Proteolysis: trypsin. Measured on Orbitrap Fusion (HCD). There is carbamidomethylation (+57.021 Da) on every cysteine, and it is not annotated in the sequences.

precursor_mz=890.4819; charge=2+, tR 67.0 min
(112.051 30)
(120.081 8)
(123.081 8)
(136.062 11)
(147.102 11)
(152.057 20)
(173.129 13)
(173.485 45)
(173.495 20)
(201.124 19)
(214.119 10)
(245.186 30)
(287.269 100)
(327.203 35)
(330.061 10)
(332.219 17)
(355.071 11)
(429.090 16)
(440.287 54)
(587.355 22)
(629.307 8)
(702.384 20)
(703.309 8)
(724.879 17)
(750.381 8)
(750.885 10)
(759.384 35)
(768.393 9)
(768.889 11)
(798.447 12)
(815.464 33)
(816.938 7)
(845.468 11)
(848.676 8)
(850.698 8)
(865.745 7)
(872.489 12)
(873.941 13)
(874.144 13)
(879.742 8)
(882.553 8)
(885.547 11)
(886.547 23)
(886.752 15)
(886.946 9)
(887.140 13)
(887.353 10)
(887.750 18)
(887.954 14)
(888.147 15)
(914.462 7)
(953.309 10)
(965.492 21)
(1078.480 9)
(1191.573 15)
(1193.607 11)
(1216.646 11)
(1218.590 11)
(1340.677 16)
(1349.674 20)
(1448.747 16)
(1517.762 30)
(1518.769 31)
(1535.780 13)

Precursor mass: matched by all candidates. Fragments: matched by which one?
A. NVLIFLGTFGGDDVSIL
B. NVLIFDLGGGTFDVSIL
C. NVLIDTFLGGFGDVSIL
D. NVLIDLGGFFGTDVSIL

Option B: NVLIFDLGGGTFDVSIL.

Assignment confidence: very strong
Interpreted peaks: {"F immonium": 120.081, "b2": 214.119, "y2": 245.186, "b3": 327.203, "y3": 332.219, "b4": 440.287, "b5": 587.355, "b6": 702.384, "b7-17": 798.447, "b7": 815.464, "b8": 872.489, "y10": 965.492, "y12": 1193.607, "b12-18": 1216.646, "y13": 1340.677, "b13": 1349.674, "b14": 1448.747, "b15-18": 1517.762, "b15-18 iso1": 1518.769, "b15": 1535.780}